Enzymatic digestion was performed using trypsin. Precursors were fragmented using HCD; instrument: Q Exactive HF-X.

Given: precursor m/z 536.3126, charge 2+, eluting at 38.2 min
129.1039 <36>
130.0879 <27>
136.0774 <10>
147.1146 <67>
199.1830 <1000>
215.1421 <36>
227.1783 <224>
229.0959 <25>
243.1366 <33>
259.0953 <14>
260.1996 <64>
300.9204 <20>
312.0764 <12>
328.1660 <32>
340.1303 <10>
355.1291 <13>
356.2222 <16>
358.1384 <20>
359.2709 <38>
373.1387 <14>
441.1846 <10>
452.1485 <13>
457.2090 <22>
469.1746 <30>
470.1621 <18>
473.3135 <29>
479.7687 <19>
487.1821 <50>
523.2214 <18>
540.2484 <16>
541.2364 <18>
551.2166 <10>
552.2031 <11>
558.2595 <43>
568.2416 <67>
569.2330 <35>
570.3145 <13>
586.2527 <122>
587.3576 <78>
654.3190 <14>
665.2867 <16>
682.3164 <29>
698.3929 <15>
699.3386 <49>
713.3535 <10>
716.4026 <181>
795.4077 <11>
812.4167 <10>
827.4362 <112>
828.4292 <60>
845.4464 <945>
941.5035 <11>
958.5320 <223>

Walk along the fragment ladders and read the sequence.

Since the precursor at m/z 536.3126 has charge 2+, its neutral mass is 1070.611 Da.

The y-ion series, read from the C-terminus, with a start of 19.018 (water plus a proton):
y1 147.1146: +128.0968 = K
y2 260.1996: +113.0850 = L/I
y3 359.2709: +99.0713 = V
y4 473.3135: +114.0426 = N
y5 587.3576: +114.0441 = N
y6 716.4026: +129.0450 = E
y7 845.4464: +129.0438 = E
y8 958.5320: +113.0856 = L/I
From the final y ion to the whole peptide (MH+): 113.09 = L/I

Starting from a proton (1.007), the b series reads from the N-terminus:
b2 227.1783: +226.1710 = a gap consistent with L/I + L/I
b3 356.2222: +129.0439 = E
b ion 713.3535: +357.1313 = a gap, not read here
b ion 812.4167: +99.0632 = V
Beyond the last b ion, up to the whole peptide (MH+, less water): 241.19 = a mass that would fit K + L/I

IIEENNVLK is the matched peptide, and its calculated mass is 1070.597 Da. Telling L from I takes more than these masses.

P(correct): 99%
Fragment assignments: 129.1039: y1-18 | 130.0879: y1-17 | 147.1146: y1 | 199.1830: a2 | 215.1421: int. IE-28 | 227.1783: b2 | 229.0959: int. NN | 243.1366: int. IE | 259.0953: int. EE | 260.1996: y2 | 328.1660: int. NNV | 340.1303: int. ENN-18 | 355.1291: int. EEN-18 | 356.2222: b3 | 358.1384: int. ENN | 359.2709: y3 | 373.1387: int. EEN | 457.2090: int. ENNV | 473.3135: y4 | 479.7687: y8^2+ | 487.1821: int. EENN | 587.3576: y5 | 698.3929: y6-18 | 713.3535: b6 | 716.4026: y6 | 812.4167: b7 | 827.4362: y7-18 | 845.4464: y7 | 941.5035: y8-17 | 958.5320: y8